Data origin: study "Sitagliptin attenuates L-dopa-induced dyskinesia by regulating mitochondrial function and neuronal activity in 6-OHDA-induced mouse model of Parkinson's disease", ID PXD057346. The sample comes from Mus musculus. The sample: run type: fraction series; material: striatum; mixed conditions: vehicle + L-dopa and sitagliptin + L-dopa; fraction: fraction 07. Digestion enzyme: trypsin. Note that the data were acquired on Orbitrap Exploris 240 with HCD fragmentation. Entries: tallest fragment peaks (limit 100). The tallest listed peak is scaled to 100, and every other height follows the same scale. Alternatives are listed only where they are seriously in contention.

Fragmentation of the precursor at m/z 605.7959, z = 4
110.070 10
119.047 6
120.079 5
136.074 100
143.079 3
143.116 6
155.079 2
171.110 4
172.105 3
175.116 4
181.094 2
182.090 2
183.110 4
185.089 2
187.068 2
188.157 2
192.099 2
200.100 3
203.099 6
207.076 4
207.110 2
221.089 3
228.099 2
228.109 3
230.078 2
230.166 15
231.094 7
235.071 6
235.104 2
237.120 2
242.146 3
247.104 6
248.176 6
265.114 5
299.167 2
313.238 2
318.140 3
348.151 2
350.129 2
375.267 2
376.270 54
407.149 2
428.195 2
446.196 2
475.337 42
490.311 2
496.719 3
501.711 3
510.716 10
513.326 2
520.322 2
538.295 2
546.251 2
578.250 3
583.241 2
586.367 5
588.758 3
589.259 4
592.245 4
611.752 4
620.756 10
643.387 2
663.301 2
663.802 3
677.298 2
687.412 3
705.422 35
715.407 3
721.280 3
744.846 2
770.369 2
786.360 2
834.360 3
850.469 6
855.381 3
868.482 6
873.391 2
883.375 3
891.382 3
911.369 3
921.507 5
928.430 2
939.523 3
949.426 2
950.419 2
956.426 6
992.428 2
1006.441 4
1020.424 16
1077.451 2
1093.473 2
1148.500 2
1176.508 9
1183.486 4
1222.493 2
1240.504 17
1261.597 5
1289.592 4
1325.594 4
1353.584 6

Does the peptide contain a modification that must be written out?
Yes, the following: oxidation on M1 and a TMT 6/10/11-plex tag on K20.

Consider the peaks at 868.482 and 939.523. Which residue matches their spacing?
The gap amounts to 71.041; the matching residue is alanine (A) at residue mass 71.037.

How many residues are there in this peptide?
20 amino acid residues.

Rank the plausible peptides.
M[+15.9949]SGSGRELGEYGLQAYTEVK[+229.1629] 99%

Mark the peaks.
{"376.270": "y_1+", "475.337": "y_2+", "705.422": "y_4+", "868.482": "y_5+", "939.523": "y_6+", "235.071": "b_2+", "592.245": "b_6+", "721.280": "b_7+", "834.360": "b_8+", "891.382": "b_9+", "446.196": "b_9++", "1020.424": "b_10+", "510.716": "b_10++", "1183.486": "b_11+", "1240.504": "b_12+", "620.756": "b_12++", "1353.584": "b_13+", "677.298": "b_13++", "586.367": "y_3-H2O+", "687.412": "y_4-H2O+", "850.469": "y_5-H2O+", "921.507": "y_6-H2O+", "770.369": "b_8-CH4SO+", "956.426": "b_10-CH4SO+", "501.711": "b_10-H2O++", "583.241": "b_11-H2O++", "1176.508": "b_12-CH4SO+", "1222.493": "b_12-H2O+", "611.752": "b_12-H2O++", "1289.592": "b_13-CH4SO+", "207.076": "a_2+", "992.428": "a_10+", "1325.594": "a_13+", "143.116": "int. LG-CO", "171.110": "int. LG", "172.105": "int. QA-CO", "187.068": "int. GE", "200.100": "int. QA", "203.099": "int. TE-CO", "207.110": "int. AY-CO", "221.089": "int. YG", "231.094": "int. TE", "235.104": "int. AY", "237.120": "int. YT-CO", "242.146": "int. LQ", "247.104": "int. YT-H2O", "265.114": "int. YT", "299.167": "int. GLQ", "350.129": "int. GEY", "407.149": "int. GEYG", "136.074": "imm(Y)", "230.166": "cleaved tag"}

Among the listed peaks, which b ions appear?
b2, b6, b7, b8, b9, b10, b11, b12 and b13.

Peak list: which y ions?
y1, y2, y4, y5 and y6.

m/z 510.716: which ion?
The peak at m/z 510.716 comes from b_10++, that is, the first 10 residues (MSGSGRELGE), charge 2+.